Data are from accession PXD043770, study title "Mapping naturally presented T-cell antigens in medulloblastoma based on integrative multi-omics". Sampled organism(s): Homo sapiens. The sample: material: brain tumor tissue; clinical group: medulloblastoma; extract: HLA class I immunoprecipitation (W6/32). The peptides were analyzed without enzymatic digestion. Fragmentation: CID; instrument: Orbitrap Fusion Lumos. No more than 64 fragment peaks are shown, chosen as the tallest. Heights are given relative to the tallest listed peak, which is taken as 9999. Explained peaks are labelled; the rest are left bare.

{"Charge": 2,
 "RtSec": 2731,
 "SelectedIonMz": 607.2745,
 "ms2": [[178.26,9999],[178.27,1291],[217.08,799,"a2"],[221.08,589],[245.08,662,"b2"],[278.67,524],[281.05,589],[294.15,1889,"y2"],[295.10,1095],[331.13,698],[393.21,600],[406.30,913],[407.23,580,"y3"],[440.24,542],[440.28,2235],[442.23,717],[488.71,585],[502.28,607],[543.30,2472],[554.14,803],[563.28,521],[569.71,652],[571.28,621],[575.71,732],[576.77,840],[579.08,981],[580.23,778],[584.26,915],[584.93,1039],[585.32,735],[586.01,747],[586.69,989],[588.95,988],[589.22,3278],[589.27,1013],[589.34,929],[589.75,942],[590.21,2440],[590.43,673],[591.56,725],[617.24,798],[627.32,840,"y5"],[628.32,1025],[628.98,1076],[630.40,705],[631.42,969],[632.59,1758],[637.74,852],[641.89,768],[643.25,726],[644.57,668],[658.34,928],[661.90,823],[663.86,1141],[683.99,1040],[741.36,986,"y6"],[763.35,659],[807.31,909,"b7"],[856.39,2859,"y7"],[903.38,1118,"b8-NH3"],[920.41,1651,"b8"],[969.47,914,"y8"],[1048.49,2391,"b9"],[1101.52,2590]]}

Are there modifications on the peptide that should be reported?
Yes, it is modified: oxidation on M10.

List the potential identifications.
DEIDNGYLKM(+15.99)
Confidence in the match: confident

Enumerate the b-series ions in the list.
b2, b7, b8 and b9.

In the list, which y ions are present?
y2, y3, y5, y6, y7 and y8.

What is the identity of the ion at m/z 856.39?
The ion y7 accounts for m/z 856.39: the last 7 residues (DNGYLKM), charge 1+.